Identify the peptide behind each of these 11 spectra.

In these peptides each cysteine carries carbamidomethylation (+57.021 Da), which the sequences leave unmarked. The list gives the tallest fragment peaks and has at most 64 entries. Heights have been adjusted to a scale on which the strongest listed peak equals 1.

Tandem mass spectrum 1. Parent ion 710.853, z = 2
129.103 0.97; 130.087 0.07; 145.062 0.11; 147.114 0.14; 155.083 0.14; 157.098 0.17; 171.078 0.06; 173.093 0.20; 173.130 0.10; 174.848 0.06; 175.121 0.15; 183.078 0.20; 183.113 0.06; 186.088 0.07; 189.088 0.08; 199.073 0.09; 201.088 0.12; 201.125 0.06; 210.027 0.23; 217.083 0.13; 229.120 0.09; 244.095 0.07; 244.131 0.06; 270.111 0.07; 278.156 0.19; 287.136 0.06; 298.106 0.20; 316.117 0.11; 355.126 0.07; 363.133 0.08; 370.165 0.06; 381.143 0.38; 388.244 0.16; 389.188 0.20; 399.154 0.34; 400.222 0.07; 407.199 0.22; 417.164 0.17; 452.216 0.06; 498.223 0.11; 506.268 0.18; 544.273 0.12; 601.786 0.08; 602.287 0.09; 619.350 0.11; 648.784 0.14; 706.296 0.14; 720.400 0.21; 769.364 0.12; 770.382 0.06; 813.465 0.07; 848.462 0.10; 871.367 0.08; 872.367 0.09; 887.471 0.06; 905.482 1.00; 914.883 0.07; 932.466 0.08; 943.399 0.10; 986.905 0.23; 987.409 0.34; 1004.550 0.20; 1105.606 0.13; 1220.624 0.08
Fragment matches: 905.482 (y8), 129.103 (y1-H2O), 399.154 (b4-H2O), 407.199 (y3), 720.400 (y6), 173.093 (a2), 183.078 (b2-H2O), 389.188 (y3-H2O), 298.106 (b3-H2O), 1004.550 (y9), 278.156 (y2), 506.268 (y4), 157.098 (VG internal), 417.164 (b4), 147.114 (y1), 217.083 (DT internal), 1105.606 (y10), 201.088 (b2), 316.117 (b3), 498.223 (b5-H2O), 619.350 (y5), 173.130 (TV-CO internal), 848.462 (y7), 199.073 (DT-H2O internal), 229.120 (VE internal), 189.088 (DT-CO internal), 1220.624 (y11), 186.088 (GQ internal), 130.087 (y1-NH3), 400.222 (GQTL internal), 183.113 (TV-H2O internal), 287.136 (GQT internal), 887.471 (y8-H2O), 201.125 (TV internal)
ID: EADTVGQTLVEMK (confidence 99%)
Bonds covered: 11 of 12
Observed mass: 1419.691 Da
Residues the ladder does not order: E1-A2

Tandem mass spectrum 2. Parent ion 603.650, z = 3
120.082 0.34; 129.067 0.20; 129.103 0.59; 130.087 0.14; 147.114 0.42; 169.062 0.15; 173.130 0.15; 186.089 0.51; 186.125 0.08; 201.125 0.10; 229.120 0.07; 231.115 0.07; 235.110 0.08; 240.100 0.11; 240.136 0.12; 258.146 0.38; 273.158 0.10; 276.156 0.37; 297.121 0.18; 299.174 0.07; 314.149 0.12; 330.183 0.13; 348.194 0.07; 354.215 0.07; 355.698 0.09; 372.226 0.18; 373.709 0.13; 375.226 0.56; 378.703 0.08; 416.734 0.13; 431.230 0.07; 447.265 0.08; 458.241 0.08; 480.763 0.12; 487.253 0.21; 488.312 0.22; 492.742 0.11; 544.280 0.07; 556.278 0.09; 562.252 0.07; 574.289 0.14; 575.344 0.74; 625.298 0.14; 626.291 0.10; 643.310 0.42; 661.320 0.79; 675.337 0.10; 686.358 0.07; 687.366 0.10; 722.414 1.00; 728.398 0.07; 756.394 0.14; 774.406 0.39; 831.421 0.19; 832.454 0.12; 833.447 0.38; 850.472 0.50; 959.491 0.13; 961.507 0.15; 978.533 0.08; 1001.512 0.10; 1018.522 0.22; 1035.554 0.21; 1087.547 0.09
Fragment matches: 722.414 (y6), 661.320 (b7), 575.344 (y5), 129.103 (y1-H2O), 375.226 (y3), 186.089 (GQ internal), 850.472 (y7), 643.310 (b7-H2O), 147.114 (y1), 774.406 (b8), 258.146 (y2-H2O), 833.447 (y7-NH3), 276.156 (y2), 120.082 (imm. F), 1018.522 (y9-NH3), 488.312 (y4), 1035.554 (y9), 487.253 (b5), 831.421 (b9), 372.226 (b4), 961.507 (y8-NH3), 173.130 (SL-CO internal), 756.394 (b8-H2O), 130.087 (y1-NH3), 574.289 (b6), 416.734 (y7-H2O^2+), 330.183 (FSI-H2O internal), 959.491 (b10), 480.763 (y8-H2O^2+), 314.149 (GQQ internal), 273.158 (b3), 201.125 (SL internal), 1087.547 (b11), 556.278 (b6-H2O), 447.265 (FSIV internal), 186.125 (GK internal), 235.110 (FS internal), 378.703 (b8-H2O^2+), 978.533 (y8), 544.280 (b11^2+), 354.215 (b4-H2O), 299.174 (LGQ internal), 348.194 (FSI internal), 229.120 (VE internal)
ID: SGKVDSSLGQQFSIVEK (confidence 99%)
Bonds covered: 14 of 16
Observed mass: 1807.928 Da
Residues the ladder does not order: S1-K3

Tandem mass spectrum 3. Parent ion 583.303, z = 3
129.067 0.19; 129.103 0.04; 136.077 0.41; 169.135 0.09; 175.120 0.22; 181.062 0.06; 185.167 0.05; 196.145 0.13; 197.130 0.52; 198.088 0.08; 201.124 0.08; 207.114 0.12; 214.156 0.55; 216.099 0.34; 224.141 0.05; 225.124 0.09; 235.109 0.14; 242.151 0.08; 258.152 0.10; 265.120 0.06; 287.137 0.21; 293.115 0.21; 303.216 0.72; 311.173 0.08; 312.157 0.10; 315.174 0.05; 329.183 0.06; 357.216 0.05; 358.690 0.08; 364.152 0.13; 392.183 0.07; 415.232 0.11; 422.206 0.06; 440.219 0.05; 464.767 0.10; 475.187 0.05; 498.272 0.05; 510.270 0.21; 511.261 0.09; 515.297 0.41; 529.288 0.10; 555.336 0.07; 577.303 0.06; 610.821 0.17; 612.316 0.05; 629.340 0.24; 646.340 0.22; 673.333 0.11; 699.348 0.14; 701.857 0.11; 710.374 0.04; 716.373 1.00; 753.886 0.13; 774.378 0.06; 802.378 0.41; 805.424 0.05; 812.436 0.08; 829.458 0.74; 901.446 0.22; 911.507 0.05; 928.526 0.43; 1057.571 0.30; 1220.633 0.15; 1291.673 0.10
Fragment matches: 716.373 (y6), 829.458 (y7), 303.216 (y2), 214.156 (a2), 928.526 (y8), 136.077 (imm. Y), 802.378 (b7-H2O), 515.297 (y4), 216.099 (SQ internal), 1057.571 (y9), 629.340 (y5), 901.446 (b8-H2O), 646.340 (y11^2+), 175.120 (y1), 510.270 (b5-H2O), 287.137 (SQA internal), 293.115 (YE internal), 610.821 (y10^2+), 1220.633 (y10), 699.348 (y6-NH3), 235.109 (AY internal), 364.152 (AYE internal), 753.886 (y13^2+), 207.114 (AY-CO internal), 415.232 (y7^2+), 673.333 (b6-H2O), 701.857 (y12-NH3^2+), 529.288 (y9^2+), 1291.673 (y11), 258.152 (y4^2+), 464.767 (y8^2+), 312.157 (b3-NH3), 225.124 (b2-NH3), 198.088 (SQ-H2O internal), 358.690 (y6^2+), 201.124 (IS internal), 311.173 (b3-H2O), 242.151 (b2), 812.436 (y7-NH3), 392.183 (YEV internal), 577.303 (precursor-H2O^3+), 265.120 (YE-CO internal), 329.183 (b3), 612.316 (y5-NH3), 440.219 (b4-NH3), 315.174 (y5^2+), 224.141 (b2-H2O), 911.507 (y8-NH3), 498.272 (y4-NH3), 710.374 (y12^2+)
ID: QISQAYEVLSNPDKR (confidence 99%)
Bonds covered: 12 of 14
Observed mass: 1746.887 Da
Residues the ladder does not order: Q1-I2, P12-D13

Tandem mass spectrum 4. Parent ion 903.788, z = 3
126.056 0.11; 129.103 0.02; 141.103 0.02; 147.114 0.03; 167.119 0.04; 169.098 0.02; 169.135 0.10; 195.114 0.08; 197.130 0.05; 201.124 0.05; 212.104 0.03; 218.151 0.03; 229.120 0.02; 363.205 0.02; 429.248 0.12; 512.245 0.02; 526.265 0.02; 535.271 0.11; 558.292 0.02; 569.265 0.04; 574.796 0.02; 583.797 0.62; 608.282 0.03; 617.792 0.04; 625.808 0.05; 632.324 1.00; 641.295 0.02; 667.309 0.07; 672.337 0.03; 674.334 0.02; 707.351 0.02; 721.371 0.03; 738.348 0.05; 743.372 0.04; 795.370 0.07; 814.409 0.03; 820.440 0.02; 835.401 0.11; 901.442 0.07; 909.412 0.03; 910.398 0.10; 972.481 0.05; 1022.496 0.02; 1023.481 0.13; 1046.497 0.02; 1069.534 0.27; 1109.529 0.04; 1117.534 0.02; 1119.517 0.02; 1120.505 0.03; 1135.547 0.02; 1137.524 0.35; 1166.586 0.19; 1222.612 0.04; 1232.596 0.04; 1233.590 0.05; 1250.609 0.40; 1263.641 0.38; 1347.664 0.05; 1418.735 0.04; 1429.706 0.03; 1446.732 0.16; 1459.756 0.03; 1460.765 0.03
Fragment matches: 632.324 (y13^2+), 583.797 (y12^2+), 1250.609 (b11), 1263.641 (y13), 1137.524 (b10), 1069.534 (y11), 1166.586 (y12), 1446.732 (b13), 1023.481 (b9), 429.248 (y4), 535.271 (y11^2+), 910.398 (b8), 169.135 (PV-CO internal), 195.114 (PP internal), 795.370 (b7), 901.442 (y9), 667.309 (b6), 197.130 (PV internal), 201.124 (a2), 972.481 (y10), 1347.664 (b12), 1233.590 (b11-NH3), 625.808 (b11^2+), 1109.529 (a10), 1222.612 (a11), 1232.596 (b11-H2O), 569.265 (b10^2+), 743.372 (y7), 167.119 (PP-CO internal), 1418.735 (a13), 672.337 (y6), 1120.505 (b10-NH3), 814.409 (y8), 1460.765 (y15 isotope), 1459.756 (y15), 1429.706 (b13-NH3), 218.151 (y2), 147.114 (y1), 212.104 (PN internal), 229.120 (b2), 1119.517 (b10-H2O), 129.103 (y1-H2O), 363.205 (PPPA internal), 512.245 (b9^2+), 169.098 (PA internal), 526.265 (y11-H2O^2+), 141.103 (PA-CO internal), 574.796 (y12-H2O^2+), 558.292 (y5), 674.334 (b12^2+)
ID: DLSDVHQDLNIPVPPPASAANEPNAK (confidence 99%)
Bonds covered: 20 of 25
Observed mass: 2708.342 Da
Residues the ladder does not order: D1-L2, S3-H6, P23-N24

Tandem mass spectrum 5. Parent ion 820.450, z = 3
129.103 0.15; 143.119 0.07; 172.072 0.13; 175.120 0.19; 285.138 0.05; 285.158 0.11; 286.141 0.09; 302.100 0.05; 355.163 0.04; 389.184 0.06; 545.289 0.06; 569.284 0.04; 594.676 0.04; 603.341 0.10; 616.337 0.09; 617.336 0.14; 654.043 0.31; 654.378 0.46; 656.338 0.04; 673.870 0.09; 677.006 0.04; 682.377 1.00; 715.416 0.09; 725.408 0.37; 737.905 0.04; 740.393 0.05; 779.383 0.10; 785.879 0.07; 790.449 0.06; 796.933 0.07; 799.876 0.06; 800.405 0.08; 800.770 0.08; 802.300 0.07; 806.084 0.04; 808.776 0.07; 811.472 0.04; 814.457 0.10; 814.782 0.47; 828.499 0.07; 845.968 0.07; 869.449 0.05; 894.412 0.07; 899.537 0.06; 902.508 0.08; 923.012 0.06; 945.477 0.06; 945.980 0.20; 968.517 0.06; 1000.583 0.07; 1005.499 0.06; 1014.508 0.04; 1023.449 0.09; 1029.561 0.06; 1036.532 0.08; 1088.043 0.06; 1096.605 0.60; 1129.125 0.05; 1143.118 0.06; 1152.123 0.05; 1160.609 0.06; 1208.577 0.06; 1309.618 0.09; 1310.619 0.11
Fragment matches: 682.377 (y11^2+), 1096.605 (b10), 814.782 (precursor-NH3^3+), 725.408 (y18^3+), 175.120 (y1), 617.336 (b11^2+), 814.457 (precursor-H2O^3+), 286.141 (b3), 902.508 (y15^2+), 143.119 (a2), 845.968 (y14^2+), 545.289 (y4), 1029.561 (y17-NH3^2+), 1143.118 (b20^2+), 968.517 (y8-NH3), 869.449 (y7-NH3), 737.905 (b13^2+), 656.338 (b6)
ID: GLDVDRLVIDHIQVNRAPCLR (confidence 90%)
Bonds covered: 8 of 20
Observed mass: 2458.328 Da
Residues the ladder does not order: G1-D3, V4-R6, V8-D10, I12-Q13, V14-A17, P18-L20

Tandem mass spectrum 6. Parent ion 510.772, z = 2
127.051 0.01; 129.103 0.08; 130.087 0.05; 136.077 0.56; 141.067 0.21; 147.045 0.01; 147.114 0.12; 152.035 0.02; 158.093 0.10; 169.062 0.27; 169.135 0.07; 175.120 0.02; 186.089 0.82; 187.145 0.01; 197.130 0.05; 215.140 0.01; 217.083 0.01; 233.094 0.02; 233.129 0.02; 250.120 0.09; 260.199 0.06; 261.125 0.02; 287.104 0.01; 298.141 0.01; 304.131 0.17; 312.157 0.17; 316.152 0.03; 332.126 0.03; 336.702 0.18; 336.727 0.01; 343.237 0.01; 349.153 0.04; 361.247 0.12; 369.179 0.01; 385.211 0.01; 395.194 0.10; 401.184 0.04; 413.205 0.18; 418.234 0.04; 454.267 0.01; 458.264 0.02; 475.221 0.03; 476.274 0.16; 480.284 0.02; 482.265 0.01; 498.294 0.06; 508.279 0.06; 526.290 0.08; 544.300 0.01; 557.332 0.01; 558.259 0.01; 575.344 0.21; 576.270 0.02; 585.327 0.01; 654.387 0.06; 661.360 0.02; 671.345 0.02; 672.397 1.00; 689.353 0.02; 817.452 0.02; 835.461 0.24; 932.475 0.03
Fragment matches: 672.397 (y6), 186.089 (b2), 136.077 (imm. Y), 169.062 (b2-NH3), 835.461 (y7), 575.344 (y5), 413.205 (PVDT internal), 336.702 (y6^2+), 312.157 (PVD internal), 476.274 (y4), 361.247 (y3), 147.114 (y1), 158.093 (a2), 129.103 (y1-H2O), 526.290 (PVDTL internal), 169.135 (PV-CO internal), 260.199 (y2), 654.387 (y6-H2O), 130.087 (y1-NH3), 197.130 (PV internal), 418.234 (y7^2+), 349.153 (b3), 932.475 (y8-NH3), 316.152 (VDT internal), 332.126 (b3-NH3), 475.221 (YPVD internal), 458.264 (y4-H2O), 233.129 (YP-CO internal), 817.452 (y7-H2O), 261.125 (YP internal), 217.083 (DT internal), 343.237 (y3-H2O), 215.140 (TL internal), 298.141 (VDT-H2O internal), 187.145 (TL-CO internal), 557.332 (y5-H2O)
ID: ANYPVDTLK (confidence 99%)
Bonds covered: 7 of 8
Observed mass: 1019.529 Da
Residues the ladder does not order: A1-N2

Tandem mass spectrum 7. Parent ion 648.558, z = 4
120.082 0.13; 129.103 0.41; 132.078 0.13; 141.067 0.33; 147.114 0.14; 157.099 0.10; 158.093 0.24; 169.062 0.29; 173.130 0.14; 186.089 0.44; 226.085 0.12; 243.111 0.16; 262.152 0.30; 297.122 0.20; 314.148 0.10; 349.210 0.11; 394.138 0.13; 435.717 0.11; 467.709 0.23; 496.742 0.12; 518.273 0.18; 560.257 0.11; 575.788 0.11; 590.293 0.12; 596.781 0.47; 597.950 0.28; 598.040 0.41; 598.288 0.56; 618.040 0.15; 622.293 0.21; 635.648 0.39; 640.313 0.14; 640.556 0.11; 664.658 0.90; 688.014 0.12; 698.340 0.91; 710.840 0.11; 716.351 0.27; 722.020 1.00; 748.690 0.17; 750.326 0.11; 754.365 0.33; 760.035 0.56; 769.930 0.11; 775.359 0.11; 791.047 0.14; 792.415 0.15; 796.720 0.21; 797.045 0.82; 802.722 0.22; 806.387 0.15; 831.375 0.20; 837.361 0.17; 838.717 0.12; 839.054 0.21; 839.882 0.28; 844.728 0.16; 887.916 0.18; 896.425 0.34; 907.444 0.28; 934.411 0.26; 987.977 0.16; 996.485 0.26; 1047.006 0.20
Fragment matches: 722.020 (y18^3+), 698.340 (y17^3+), 664.658 (y16^3+), 598.288 (y14^3+ isotope), 760.035 (y19^3+), 596.781 (y9^2+), 186.089 (b2), 635.648 (y15^3+), 896.425 (y14^2+), 262.152 (y2), 169.062 (b2-NH3), 597.950 (y14^3+), 839.882 (y13^2+), 996.485 (y16^2+), 158.093 (a2), 802.722 (y20^3+), 831.375 (y13-NH3^2+), 297.122 (b3-NH3), 1047.006 (y17^2+), 887.916 (y14-NH3^2+), 243.111 (NQ internal), 987.977 (y16-NH3^2+), 496.742 (y7^2+), 775.359 (y12^2+), 560.257 (y13^3+), 710.840 (y11^2+), 314.148 (b3)
ID: ANQNATSLLEELDAERCREESR (confidence 99%)
Bonds covered: 13 of 21
Observed mass: 2590.203 Da
Residues the ladder does not order: A1-N2, L12-D13, A14-E15, R16-E20, S21-R22

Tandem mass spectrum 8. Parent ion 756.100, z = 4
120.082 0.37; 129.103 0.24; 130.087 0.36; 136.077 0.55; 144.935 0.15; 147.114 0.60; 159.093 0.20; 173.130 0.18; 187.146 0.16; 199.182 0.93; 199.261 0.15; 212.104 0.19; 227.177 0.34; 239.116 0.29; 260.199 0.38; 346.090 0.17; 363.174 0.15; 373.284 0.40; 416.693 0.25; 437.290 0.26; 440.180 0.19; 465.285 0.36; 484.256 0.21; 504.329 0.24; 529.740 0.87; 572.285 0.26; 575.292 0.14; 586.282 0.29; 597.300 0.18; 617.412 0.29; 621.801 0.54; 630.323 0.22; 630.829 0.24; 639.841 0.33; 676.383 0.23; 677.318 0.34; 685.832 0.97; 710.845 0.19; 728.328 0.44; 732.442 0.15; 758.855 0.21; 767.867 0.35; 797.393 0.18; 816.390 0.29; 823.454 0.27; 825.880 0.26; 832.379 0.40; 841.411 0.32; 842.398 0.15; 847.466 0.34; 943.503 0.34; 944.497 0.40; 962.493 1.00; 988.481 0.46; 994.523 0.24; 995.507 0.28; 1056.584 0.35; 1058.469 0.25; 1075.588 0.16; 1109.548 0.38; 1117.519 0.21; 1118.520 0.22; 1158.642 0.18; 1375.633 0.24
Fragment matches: 685.832 (b12^2+), 529.740 (b9^2+), 147.114 (y1), 136.077 (imm. Y), 621.801 (b11^2+), 988.481 (y8), 728.328 (y6), 832.379 (b7), 120.082 (imm. F), 130.087 (y1-NH3), 677.318 (b12-NH3^2+), 841.411 (y7), 586.282 (b10^2+), 416.693 (b7^2+), 1058.469 (b9), 129.103 (y1-H2O), 1118.520 (y9 isotope), 484.256 (y4), 1117.519 (y9), 758.855 (b13-NH3^2+)
ID: NSQHLHDPEIAQYLEEEFIEDHAEK (confidence 90%)
Bonds covered: 11 of 24
Observed mass: 3020.371 Da
Residues the ladder does not order: N1-D7, P8-E9, Y13-E16, E20-D21, H22-E24

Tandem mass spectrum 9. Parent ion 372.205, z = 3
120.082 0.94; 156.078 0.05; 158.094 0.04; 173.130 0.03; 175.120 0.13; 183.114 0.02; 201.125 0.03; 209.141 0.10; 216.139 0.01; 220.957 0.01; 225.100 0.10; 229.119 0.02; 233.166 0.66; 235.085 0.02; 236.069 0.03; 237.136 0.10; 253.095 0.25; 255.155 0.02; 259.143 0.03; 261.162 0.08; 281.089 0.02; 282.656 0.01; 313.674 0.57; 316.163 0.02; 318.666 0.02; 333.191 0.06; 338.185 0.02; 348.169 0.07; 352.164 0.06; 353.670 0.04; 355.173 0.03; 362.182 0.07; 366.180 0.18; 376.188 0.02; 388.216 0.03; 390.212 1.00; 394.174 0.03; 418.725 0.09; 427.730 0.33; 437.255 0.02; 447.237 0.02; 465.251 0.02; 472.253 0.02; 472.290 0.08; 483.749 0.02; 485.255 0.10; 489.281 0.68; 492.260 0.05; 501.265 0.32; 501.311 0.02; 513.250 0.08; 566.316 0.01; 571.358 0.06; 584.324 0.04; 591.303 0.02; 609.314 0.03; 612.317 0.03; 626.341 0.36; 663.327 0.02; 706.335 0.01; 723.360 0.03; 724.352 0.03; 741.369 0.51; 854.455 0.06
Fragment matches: 390.212 (y4), 120.082 (imm. F), 489.281 (y5), 233.166 (a2), 313.674 (b5^2+), 741.369 (y7), 427.730 (y8^2+), 501.265 (y9^2+), 253.095 (DH internal), 366.180 (LDH internal), 175.120 (y1), 209.141 (HV-CO internal), 237.136 (HV internal), 225.100 (DH-CO internal), 418.725 (y8-H2O^2+), 261.162 (b2), 513.250 (FLDH internal), 362.182 (y7-H2O^2+), 333.191 (y3), 352.164 (DHV internal), 854.455 (y8), 492.260 (y9-H2O^2+), 158.094 (y1-NH3), 201.125 (LD-CO internal), 723.360 (y7-H2O), 609.314 (y6-NH3), 259.143 (y2-NH3), 376.188 (FLD internal), 229.119 (LD internal), 472.253 (y5-NH3), 465.251 (LDHV internal), 316.163 (y3-NH3)
ID: IFLDHVGGTR (confidence 99%)
Bonds covered: 7 of 9
Observed mass: 1113.593 Da
Residues the ladder does not order: D4-H5, G8-T9

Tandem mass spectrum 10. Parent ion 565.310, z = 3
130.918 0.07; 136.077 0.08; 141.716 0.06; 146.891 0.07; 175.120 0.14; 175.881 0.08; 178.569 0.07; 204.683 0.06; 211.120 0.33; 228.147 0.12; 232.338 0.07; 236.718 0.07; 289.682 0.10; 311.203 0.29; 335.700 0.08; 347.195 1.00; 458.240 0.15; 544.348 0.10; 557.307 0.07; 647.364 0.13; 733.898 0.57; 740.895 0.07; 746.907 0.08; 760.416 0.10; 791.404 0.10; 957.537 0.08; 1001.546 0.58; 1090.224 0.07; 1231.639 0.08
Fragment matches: 347.195 (b6^2+), 1001.546 (y9), 733.898 (y13^2+), 211.120 (b2-NH3), 458.240 (y4), 175.120 (y1), 647.364 (b12^2+), 228.147 (b2), 791.404 (y7), 289.682 (b5^2+), 760.416 (b14^2+), 957.537 (b9-NH3), 136.077 (imm. Y), 557.307 (y5)
ID: ARPPRDPLAYVGPER (confidence 99%)
Bonds covered: 8 of 14
Observed mass: 1692.908 Da
Residues the ladder does not order: A1-R2, P3-R5, P7-L8, A9-Y10, P13-E14

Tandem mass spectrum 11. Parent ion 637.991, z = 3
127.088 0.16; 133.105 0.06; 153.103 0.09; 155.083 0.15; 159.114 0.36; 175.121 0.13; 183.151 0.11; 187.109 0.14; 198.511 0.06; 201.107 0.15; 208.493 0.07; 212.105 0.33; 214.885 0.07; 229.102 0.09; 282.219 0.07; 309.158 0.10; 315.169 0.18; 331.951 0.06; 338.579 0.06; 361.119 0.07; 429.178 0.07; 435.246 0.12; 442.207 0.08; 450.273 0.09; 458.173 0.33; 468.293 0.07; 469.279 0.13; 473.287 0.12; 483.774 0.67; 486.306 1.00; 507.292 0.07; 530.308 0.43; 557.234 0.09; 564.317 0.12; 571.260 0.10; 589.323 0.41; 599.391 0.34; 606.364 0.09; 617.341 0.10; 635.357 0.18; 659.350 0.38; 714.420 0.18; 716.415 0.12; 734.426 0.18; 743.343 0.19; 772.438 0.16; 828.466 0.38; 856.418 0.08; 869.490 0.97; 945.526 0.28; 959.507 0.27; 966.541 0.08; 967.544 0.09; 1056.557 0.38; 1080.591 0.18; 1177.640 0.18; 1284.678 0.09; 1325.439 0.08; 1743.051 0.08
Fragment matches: 486.306 (y4), 1056.557 (y9), 828.466 (y7), 159.114 (a2), 599.391 (y5), 458.173 (PMND internal), 959.507 (y8), 743.343 (b8), 315.169 (b3), 714.420 (y6), 187.109 (b2), 175.121 (y1), 469.279 (y4-NH3), 571.260 (PMNDI internal), 1284.678 (y11), 856.418 (b9), 361.119 (MND internal), 468.293 (y4-H2O)
ID: SVQANGADLPMNDIPTLR (confidence 99%)
Bonds covered: 11 of 17
Observed mass: 1910.951 Da
Residues the ladder does not order: S1-V2, A4-A7, P15-L17

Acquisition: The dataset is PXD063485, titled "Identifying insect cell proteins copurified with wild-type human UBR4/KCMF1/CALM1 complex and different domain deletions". This one is from Trichoplusia ni. Sample details: strain: High Five cells; material: purified recombinant human UBR4/KCMF1/CALM1 complex with copurified insect proteins; extract: HisTrap affinity and size-exclusion purification. Peptides were produced with trypsin as the protease. The mass spectrometer used was Orbitrap Exploris 480, with HCD as the fragmentation method.